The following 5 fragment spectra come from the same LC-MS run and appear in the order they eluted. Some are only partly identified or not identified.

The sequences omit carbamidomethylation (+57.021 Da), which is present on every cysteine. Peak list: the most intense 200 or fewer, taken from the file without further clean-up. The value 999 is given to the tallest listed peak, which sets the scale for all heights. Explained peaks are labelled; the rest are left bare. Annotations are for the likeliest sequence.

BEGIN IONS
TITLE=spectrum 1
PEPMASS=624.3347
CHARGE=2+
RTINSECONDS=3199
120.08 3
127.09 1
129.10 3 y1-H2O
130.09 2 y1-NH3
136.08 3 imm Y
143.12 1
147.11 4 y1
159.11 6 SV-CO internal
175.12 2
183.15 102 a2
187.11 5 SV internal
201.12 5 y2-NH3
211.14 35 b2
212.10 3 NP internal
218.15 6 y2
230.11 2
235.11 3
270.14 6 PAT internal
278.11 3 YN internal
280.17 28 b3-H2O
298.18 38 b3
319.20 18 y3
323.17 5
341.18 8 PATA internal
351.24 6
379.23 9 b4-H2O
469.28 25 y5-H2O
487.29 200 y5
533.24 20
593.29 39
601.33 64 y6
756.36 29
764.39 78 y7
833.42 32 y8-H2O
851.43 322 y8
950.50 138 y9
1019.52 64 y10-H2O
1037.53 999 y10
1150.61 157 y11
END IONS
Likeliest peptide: PISVSYNPATAK
ID confidence: 99%
Next best: none found
PTMs: none | Theoretical neutral mass: 1246.6558 Da | Explained intensity: 96% | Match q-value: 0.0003

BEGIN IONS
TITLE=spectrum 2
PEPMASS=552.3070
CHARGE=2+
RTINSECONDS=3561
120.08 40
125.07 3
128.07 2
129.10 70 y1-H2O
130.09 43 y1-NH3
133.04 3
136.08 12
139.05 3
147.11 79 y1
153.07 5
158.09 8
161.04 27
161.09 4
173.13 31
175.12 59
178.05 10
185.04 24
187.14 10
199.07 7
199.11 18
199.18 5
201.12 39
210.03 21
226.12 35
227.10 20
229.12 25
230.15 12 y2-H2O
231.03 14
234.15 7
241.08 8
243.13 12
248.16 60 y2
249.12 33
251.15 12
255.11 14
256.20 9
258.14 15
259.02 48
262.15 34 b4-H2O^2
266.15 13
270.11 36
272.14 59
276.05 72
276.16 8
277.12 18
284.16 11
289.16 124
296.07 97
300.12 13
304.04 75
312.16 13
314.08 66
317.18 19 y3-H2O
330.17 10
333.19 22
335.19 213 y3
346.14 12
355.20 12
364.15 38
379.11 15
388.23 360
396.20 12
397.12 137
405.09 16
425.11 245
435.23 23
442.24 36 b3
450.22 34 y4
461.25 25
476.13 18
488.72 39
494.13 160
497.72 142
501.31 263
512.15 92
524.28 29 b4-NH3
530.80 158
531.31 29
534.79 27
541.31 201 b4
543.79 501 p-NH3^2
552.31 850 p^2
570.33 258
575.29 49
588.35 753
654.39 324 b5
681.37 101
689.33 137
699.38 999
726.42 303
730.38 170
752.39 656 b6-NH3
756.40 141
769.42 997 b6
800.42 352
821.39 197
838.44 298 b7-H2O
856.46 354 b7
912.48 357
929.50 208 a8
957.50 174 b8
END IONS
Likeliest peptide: [Carbamyl]-RLEVLDSTK
ID confidence: 40%
Next best: none found

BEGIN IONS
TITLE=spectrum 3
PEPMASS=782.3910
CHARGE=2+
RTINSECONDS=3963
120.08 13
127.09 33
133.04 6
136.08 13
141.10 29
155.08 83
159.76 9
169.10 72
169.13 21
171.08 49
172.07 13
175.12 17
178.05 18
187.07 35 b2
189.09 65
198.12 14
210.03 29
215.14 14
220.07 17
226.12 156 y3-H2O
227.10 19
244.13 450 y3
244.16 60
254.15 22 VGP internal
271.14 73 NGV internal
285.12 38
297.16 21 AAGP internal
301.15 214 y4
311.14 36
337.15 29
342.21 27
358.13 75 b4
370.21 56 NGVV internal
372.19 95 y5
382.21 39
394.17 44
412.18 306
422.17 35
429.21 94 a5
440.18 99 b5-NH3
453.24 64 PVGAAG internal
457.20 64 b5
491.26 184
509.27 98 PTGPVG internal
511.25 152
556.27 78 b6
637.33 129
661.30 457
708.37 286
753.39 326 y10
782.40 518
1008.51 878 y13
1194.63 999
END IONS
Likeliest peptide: GENGVVGPTGPVGAAGPAG
ID confidence: 90%
Next best: none found
PTMs: none | Theoretical neutral mass: 1562.7689 Da | Explained intensity: 43% | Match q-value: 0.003

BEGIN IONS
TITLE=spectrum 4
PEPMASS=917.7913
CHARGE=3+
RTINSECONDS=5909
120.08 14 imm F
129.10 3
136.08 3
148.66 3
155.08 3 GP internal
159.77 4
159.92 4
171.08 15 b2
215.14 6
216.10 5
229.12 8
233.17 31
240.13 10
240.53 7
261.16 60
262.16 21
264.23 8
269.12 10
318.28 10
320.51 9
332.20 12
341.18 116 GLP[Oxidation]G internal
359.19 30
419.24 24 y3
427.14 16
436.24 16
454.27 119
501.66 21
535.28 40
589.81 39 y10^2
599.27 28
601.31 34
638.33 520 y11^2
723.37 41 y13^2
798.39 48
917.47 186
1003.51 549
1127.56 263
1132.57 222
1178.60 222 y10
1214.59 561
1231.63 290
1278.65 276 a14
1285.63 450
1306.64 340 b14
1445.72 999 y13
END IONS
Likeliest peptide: GP[Oxidation]P[Oxidation]GRP[Oxidation]GLP[Oxidation]GADGLP[Oxidation]GPP[Oxidation]GTMLMLPFR
ID confidence: 25%
Next best: GP[Oxidation]P[Oxidation]GRP[Oxidation]GLP[Oxidation]GADGLP[Oxidation]GPPGTMLM[Oxidation]LPFR (10%)
The site of the modification is ambiguous.

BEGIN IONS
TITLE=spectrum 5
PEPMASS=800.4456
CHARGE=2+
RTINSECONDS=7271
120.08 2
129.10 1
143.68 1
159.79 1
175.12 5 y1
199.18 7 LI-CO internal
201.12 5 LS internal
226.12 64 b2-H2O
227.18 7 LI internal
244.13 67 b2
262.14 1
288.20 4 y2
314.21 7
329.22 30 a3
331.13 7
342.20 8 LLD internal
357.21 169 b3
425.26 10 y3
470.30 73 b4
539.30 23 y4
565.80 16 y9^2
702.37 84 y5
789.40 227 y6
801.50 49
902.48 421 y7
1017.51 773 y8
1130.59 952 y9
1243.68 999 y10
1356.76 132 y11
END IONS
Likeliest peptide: [Carbamyl]-SLILLDLSYNHLR
ID confidence: 85%
Next best: none found
PTMs: carbamylation on the N-terminus | Theoretical neutral mass: 1598.8780 Da | Explained intensity: 98% | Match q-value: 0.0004

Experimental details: The sample was obtained from Homo sapiens. The study asks whether the tumor extracellular matrix directly educates tumor-associated macrophage phenotypes in ovarian cancer omental metastasis. Patient metastatic tissues were decellularized, and their ECM composition was profiled by ECM-focused proteomics; these profiles were grouped into ECM composition groups and related to disease score and immune cell counts. Monocytes were then cultured on the decellularized tissues. Decellularized tissue sections; ECM enriched, solubilized in 8 M urea, reduced, alkylated, Lys-C and trypsin digested; label-free nanoUPLC-MS/MS (Orbitrap), Mascot search. The sample: clinical group: ovarian cancer metastasis; extract: ECM enrichment, urea solubilization, trypsin digest. Enzyme used for proteolysis: trypsin. MS used: Q Exactive.